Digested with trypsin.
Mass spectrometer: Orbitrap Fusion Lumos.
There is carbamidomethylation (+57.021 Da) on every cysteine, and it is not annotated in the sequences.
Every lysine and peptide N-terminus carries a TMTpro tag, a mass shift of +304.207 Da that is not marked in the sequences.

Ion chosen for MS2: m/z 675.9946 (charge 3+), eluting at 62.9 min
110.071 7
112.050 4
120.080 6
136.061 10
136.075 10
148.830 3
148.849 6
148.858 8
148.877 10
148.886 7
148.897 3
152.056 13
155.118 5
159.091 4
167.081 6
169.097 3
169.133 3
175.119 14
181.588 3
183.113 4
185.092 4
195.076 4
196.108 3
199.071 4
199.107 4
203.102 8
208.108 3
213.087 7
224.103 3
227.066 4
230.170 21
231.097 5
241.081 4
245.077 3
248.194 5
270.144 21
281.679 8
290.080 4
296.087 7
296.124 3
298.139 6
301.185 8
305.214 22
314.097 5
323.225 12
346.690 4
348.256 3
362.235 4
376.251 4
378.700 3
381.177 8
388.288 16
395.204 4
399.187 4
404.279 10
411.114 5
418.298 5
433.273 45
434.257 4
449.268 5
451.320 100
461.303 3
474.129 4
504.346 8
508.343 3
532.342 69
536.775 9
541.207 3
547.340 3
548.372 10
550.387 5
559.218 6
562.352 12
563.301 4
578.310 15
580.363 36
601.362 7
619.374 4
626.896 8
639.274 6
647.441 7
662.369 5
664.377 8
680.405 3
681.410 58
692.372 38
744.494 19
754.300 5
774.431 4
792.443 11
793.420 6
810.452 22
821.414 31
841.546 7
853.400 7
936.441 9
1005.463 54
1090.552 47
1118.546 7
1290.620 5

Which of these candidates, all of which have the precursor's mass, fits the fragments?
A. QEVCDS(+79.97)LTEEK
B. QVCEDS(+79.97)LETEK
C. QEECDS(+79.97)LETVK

B
Matches (b and y ions) = 7 for A, 9 for B and 3 for C.

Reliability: almost certain
Peak annotations:
y1 451.320
y2 580.363
y3 681.410
y4 810.452
b1 433.273
b2 532.342
b3 692.372
b4 821.414
b5 936.441
y2-H2O 562.352
y2-H2O 2+ 281.679
y4-H2O 792.443
y4-NH3 793.420
b6-H3PO4 1005.463
b7-H3PO4 1118.546
a2 504.346
a3 664.377
int ET-CO 203.102
int ET-H2O 213.087
int ED-H2O 227.066
int ET 231.097
int ED 245.077
int CE 290.080
cleaved tag 305.214